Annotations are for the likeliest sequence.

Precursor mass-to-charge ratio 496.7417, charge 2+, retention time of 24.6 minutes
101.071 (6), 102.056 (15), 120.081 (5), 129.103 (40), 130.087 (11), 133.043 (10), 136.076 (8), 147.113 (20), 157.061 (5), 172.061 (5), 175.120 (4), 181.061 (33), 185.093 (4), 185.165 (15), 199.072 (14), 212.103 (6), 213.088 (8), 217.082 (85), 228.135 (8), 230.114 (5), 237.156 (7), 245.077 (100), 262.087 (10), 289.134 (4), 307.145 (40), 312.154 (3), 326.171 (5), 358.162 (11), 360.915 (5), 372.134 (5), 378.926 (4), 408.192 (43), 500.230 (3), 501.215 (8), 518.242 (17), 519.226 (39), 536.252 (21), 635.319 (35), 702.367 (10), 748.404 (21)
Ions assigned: 147.113 y1 +K, 307.145 y2 +C(+57.02), 408.192 y3 +T, 536.252 y4 +Q, 635.319 y5 +V, 748.404 y6 +L, 245.077 b2 +DE, 358.162 b3 +L, 129.103 y1-18, 130.087 y1-17, 289.134 y2-18, 518.242 y4-18, 519.226 y4-17, 217.082 a2, 212.103 int QT-18, 228.135 int VQ, 230.114 int QT, 262.087 int TC(+57.02), 101.071 immonium Q, 102.056 immonium E, 133.043 immonium C(cam)
Interpretation: DELVQTC(+57.02)K [99%]
Theoretical neutral mass: 991.4644 Da | Precursor error: +4.4 ppm | Intensity explained: 78% | Backbone bonds with an ion: 6 of 7 | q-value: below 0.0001 | Order not fixed by the main ion series: D1-E2

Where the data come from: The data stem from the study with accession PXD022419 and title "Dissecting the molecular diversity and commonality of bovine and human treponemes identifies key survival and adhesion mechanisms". Experimental condition: material: cell pellet. Protease: trypsin. What were the spectra measured on? Q Exactive.